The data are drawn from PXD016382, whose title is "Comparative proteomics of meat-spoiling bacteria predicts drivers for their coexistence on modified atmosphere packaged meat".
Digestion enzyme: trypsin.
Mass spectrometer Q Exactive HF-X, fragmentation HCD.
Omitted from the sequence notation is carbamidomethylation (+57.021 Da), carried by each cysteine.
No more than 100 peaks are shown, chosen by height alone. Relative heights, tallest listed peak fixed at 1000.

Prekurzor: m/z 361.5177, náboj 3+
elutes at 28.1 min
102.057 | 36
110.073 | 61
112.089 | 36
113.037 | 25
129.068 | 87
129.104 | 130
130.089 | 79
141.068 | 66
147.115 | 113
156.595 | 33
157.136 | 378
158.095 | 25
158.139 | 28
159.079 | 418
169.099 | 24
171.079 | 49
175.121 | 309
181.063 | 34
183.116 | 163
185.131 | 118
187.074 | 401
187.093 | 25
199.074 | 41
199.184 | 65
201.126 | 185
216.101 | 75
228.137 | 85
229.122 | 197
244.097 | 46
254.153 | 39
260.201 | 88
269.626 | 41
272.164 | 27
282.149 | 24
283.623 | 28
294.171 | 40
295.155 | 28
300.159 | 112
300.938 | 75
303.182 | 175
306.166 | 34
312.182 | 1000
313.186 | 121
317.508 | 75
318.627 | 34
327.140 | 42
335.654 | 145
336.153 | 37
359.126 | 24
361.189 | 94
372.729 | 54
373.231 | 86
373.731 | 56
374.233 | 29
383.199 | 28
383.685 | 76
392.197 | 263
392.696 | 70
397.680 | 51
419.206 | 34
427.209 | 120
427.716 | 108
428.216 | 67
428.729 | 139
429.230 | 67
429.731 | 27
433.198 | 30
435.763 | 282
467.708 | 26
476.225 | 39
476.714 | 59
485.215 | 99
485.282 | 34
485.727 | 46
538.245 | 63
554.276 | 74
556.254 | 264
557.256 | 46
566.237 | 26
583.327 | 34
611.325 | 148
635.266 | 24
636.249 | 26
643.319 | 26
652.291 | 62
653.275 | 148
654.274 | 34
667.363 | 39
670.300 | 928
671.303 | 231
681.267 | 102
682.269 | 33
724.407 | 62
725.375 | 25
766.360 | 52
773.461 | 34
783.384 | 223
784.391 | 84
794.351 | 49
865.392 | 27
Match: IDALNEDHR
Posterior probability: 99%
Modifications: none
Chemical formula: C44H71N15O17
Precursor error: +14.8 ppm
Intensity explained: 68%
Bonds covered: 7 of 8
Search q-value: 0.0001
Precursor neutral mass: 1081.531 Da
Order not fixed by the main ion series: I1-D2
Peak annotations: 175.12: y1, 312.18: y2, 156.60: y2++, 427.21: y3, 556.25: y4, 670.30: y5, 335.65: y5++, 783.38: y6, 392.20: y6++, 427.72: y7++, 229.12: b2, 300.16: b3, 158.10: y1-NH3, 294.17: y2-H2O, 295.16: y2-NH3, 538.25: y4-H2O, 269.63: y4-H2O++, 652.29: y5-H2O, 653.28: y5-NH3, 327.14: y5-NH3++, 766.36: y6-NH3, 383.69: y6-NH3++, 419.21: y7-NH3++, 476.23: y8-H2O++, 476.71: y8-NH3++, 282.15: b3-H2O, 201.13: a2, 272.16: a3, 157.14: internal-AL-CO, 159.08: internal-DA-CO, 185.13: internal-AL, 187.07: internal-DA, 216.10: internal-NE-CO, 228.14: internal-LN, 244.10: internal-NE, 359.13: internal-NED, 102.06: immonium E, 110.07: immonium H, 112.09: immonium R-NH3, 158.14: internal-AL-CO isotope, 313.19: y2 isotope, 336.15: y5++ isotope, 392.70: y6++ isotope, 428.22: y7++ isotope, 557.26: y4 isotope, 654.27: y5-NH3 isotope, 671.30: y5 isotope, 784.39: y6 isotope